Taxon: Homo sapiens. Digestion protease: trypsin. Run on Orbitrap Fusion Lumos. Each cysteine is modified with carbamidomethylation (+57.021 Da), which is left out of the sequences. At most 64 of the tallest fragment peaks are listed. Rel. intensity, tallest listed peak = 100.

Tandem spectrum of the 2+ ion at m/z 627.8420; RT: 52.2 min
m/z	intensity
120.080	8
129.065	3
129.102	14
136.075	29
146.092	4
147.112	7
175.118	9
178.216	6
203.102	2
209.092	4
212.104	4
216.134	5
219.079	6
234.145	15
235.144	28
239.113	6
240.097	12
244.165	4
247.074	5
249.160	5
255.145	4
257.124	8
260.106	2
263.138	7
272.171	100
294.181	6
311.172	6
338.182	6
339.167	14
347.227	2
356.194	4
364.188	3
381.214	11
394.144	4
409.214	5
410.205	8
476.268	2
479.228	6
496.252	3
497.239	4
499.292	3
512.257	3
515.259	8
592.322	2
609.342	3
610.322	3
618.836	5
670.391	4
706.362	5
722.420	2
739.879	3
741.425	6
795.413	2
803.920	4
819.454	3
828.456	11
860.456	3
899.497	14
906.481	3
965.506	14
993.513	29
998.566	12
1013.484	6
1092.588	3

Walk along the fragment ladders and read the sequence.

The neutral mass of the precursor (m/z 627.8420, 2+) is 1253.669 Da.

y ions: C-terminus first, starting mass water plus a proton (19.018):
y1 175.118: +156.100 = R
y2 272.171: +97.053 = P
y ion 515.259: +243.088 = perhaps D + Q, or E + N, or G + W (order unknown)
y ion 741.425: +226.166 = a gap consistent with L/I + L/I
y ion 828.456: +87.031 = S
y ion 899.497: +71.041 = A
y ion 998.566: +99.069 = V
From the last y ion to the whole peptide (MH+): 256.11 = a gap consistent with Q + Q

b series, read from the N-terminus, starting from a proton (1.007):
b2 257.124: +256.117 = a gap consistent with Q + Q
b3 356.194: +99.070 = V

So far the sequence reads [256.117 Da]VAS[226.166 Da][243.088 Da]PR, with masses in place of the unread parts.

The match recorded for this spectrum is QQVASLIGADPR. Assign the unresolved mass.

256.117 Da is QQ, whose residues add up to 256.117.
226.166 Da is LI, whose residues add up to 226.168.
243.088 Da is GAD, whose residues add up to 243.086.
The peptide's calculated mass is 1253.673 Da.

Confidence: confident, 99%
What each peak is:
y2	272.171
b3-NH3	339.167
y9	899.497
b10-H2O	965.506
y10	998.566
b2-NH3	240.097
y8	828.456
y1	175.118
y5	515.259
b2	257.124
b4-NH3	410.205
b3-H2O	338.182
b2-H2O	239.113
y7	741.425
p-H2O(2+)	618.836
b4-H2O	409.214
b3	356.194
y2-NH3	255.145
b5-NH3	497.239
b6-H2O	609.342
internal GA	129.065
b6-NH3	610.322
b5-H2O	496.252
b7-H2O	722.420